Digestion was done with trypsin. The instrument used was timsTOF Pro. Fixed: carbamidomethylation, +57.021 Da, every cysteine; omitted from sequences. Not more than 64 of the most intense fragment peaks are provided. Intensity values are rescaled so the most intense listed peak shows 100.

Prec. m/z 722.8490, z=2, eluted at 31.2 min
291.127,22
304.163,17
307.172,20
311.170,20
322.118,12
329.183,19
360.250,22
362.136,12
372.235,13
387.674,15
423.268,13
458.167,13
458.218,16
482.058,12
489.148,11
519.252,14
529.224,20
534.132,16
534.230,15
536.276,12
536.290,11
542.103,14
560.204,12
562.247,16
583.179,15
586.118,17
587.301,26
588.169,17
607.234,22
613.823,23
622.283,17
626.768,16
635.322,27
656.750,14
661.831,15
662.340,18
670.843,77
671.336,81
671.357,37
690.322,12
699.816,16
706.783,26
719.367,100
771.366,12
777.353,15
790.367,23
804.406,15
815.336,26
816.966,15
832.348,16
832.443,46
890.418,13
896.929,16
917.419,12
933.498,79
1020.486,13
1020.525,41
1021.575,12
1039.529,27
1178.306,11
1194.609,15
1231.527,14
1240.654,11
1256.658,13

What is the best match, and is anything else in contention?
{"YSSSSTLSLSQER": "99%"}

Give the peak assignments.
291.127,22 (unassigned)
304.163,17 (y2)
307.172,20 (unassigned)
311.170,20 (internal LSQ-18)
322.118,12 (unassigned)
329.183,19 (internal LSQ)
360.250,22 (unassigned)
362.136,12 (unassigned)
372.235,13 (unassigned)
387.674,15 (unassigned)
423.268,13 (unassigned)
458.167,13 (unassigned)
458.218,16 (unassigned)
482.058,12 (unassigned)
489.148,11 (unassigned)
519.252,14 (y4)
529.224,20 (unassigned)
534.132,16 (unassigned)
534.230,15 (unassigned)
536.276,12 (unassigned)
536.290,11 (unassigned)
542.103,14 (unassigned)
560.204,12 (unassigned)
562.247,16 (unassigned)
583.179,15 (unassigned)
586.118,17 (unassigned)
587.301,26 (unassigned)
588.169,17 (unassigned)
607.234,22 (unassigned)
613.823,23 (unassigned)
622.283,17 (unassigned)
626.768,16 (unassigned)
635.322,27 (unassigned)
656.750,14 (unassigned)
661.831,15 (unassigned)
662.340,18 (unassigned)
670.843,77 (unassigned)
671.336,81 (unassigned)
671.357,37 (unassigned)
690.322,12 (unassigned)
699.816,16 (unassigned)
706.783,26 (unassigned)
719.367,100 (y6)
771.366,12 (unassigned)
777.353,15 (unassigned)
790.367,23 (unassigned)
804.406,15 (unassigned)
815.336,26 (unassigned)
816.966,15 (unassigned)
832.348,16 (unassigned)
832.443,46 (y7)
890.418,13 (unassigned)
896.929,16 (unassigned)
917.419,12 (unassigned)
933.498,79 (y8)
1020.486,13 (unassigned)
1020.525,41 (y9)
1021.575,12 (unassigned)
1039.529,27 (unassigned)
1178.306,11 (unassigned)
1194.609,15 (y11)
1231.527,14 (unassigned)
1240.654,11 (unassigned)
1256.658,13 (unassigned)

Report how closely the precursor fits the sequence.
Against the calculated m/z of 722.8494, the error is -0.5 ppm.

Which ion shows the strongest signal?
Assignment for m/z 719.367: y6, i.e. the last 6 residues (SLSQER), charge 1+.